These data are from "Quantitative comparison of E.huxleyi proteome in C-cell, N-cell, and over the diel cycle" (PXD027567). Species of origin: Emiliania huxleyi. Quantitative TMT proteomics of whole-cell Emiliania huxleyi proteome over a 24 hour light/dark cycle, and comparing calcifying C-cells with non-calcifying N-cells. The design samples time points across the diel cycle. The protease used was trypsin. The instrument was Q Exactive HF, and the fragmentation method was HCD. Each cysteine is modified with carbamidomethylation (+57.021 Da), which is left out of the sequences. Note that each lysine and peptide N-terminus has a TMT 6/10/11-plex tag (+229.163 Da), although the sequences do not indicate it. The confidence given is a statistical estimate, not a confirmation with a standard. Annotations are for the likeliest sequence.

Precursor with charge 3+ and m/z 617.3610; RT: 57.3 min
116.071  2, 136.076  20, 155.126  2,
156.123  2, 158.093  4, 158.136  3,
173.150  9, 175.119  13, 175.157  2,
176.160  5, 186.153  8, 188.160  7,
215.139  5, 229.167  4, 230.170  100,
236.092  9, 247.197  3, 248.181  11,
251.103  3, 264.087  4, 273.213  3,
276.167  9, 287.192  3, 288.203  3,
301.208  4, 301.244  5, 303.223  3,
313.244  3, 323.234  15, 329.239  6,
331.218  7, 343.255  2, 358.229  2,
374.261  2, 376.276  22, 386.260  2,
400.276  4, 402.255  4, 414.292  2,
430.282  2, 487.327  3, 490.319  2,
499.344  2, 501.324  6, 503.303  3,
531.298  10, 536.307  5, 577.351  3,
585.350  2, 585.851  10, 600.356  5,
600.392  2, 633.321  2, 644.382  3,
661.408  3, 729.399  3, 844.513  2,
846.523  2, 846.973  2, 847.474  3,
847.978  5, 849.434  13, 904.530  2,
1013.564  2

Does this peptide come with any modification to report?
Modifications to report: none.

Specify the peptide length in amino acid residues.
10 amino acid residues.

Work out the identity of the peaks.
376.276 is y1 +K, 536.307 is y2 +C, 849.434 is y5 +PSE, 331.218 is b1 +T, 402.255 is b2 +A, 531.298 is b3 +E, 644.382 is b4 +L, 501.324 is b5²⁺ +K, 303.223 is a1, 374.261 is a2, 503.303 is a3, 230.170 is whole tag

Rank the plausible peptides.
TAELKPSECK
ID confidence: 0.99